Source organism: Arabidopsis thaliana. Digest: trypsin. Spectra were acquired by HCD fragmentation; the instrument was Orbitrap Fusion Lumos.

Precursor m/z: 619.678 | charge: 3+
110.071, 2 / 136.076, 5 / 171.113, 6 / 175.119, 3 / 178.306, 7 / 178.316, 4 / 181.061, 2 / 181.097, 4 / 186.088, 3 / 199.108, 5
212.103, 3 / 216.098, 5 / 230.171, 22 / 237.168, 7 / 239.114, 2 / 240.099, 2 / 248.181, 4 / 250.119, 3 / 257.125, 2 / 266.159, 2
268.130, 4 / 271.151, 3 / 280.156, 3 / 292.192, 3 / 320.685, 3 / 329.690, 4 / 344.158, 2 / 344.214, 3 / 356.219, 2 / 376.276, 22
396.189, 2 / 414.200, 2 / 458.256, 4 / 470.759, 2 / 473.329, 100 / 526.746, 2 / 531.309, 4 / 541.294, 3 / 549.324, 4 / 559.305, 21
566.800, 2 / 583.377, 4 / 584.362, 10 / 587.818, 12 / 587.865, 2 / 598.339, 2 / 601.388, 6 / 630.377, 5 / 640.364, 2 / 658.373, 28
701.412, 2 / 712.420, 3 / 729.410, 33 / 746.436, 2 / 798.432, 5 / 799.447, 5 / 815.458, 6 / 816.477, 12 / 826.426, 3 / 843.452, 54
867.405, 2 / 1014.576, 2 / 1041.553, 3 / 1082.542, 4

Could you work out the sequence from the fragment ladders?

The precursor at m/z 619.678, charge 3+, has a neutral mass of 1856.012 Da.

y ladder, starting at 19.018 for water plus a proton, read from the C-terminus:
y1 376.276: +357.258 = K(+229.16)
y2 473.329: +97.053 = P
y3 601.388: +128.059 = Q
y5 816.477: +215.089 = a gap, perhaps N + T, or Q + S
y7 1014.576: +198.099 = a gap, perhaps P + T
The whole peptide (MH+) lies 842.44 above the last y ion, matching a gap of unknown composition

b series read N-terminus first; origin at a proton (1.007):
b1 344.214: +343.207 = N with the terminal +229.16
b2 458.256: +114.042 = N
b3 559.305: +101.049 = T
b4 658.373: +99.068 = V
b5 729.410: +71.037 = A
b6 843.452: +114.042 = N
b8 1041.553: +198.101 = a gap, perhaps P + T

So far the sequence reads (tmt)-NNTVAN[198.101 Da][215.089 Da]QPK(tmt), with masses in place of the unread parts.

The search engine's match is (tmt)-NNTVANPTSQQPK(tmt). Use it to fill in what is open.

PT weighs 198.100, for the gap of 198.101.
SQ weighs 215.091, for the gap of 215.089.
Total: 1856.016 Da calculated, 1856.012 Da from the precursor.

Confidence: 99%
Peak identities: 171.113 is VA internal | 181.097 is PT-H2O internal | 186.088 is AN internal | 199.108 is PT internal | 212.103 is NP internal | 216.098 is NT internal | 230.171 is tag ion | 237.168 is y2²⁺ | 257.125 is QQ internal | 344.158 is SQQ internal | 344.214 is b1 | 376.276 is y1 | 414.200 is PTSQ internal | 458.256 is b2 | 473.329 is y2 | 531.309 is a3 | 541.294 is b3-H2O | 559.305 is b3 | 583.377 is y3-H2O | 584.362 is y3-NH3 | 601.388 is y3 | 630.377 is a4 | 640.364 is b4-H2O | 658.373 is b4 | 701.412 is a5 | 712.420 is y4-NH3 | 729.410 is b5 | 799.447 is y5-NH3 | 815.458 is a6 | 816.477 is y5 | 826.426 is b6-NH3 | 843.452 is b6 | 1014.576 is y7 | 1041.553 is b8